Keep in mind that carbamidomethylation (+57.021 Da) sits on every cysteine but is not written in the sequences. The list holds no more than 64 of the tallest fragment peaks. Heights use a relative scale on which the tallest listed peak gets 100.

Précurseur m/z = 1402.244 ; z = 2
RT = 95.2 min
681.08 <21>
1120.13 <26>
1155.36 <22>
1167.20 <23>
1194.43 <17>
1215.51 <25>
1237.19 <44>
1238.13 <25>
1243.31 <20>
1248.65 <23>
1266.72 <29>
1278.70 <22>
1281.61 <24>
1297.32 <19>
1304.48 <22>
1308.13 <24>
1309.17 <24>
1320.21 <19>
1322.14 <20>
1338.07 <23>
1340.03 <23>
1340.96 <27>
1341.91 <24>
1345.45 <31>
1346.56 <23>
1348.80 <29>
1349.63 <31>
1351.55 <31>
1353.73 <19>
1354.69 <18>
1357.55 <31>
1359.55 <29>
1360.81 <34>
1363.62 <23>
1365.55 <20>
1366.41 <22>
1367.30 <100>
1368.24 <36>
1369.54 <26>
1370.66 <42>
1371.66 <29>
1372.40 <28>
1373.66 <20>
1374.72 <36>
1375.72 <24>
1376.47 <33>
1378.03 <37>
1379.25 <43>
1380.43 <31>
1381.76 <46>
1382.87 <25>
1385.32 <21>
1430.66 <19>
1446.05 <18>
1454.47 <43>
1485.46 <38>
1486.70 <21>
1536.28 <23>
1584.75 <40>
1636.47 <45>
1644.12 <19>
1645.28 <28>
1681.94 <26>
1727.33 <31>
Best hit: GASLSGLLPAQTSLEYALLDAVTQQEK
Conf.: 60%
Next best: WGIKVASIQPGGFLTNIAGTSDKWEK (10%); anything else (30%)
The fragments do not clearly separate these candidates.
Explained peaks (best match):
1215.51,y11
1278.70,b14-H2O
1373.66,y26 2+

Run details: The sample was digested using trypsin. Frag. method: CID. Expect fragment mass errors of up to 0.5 m/z.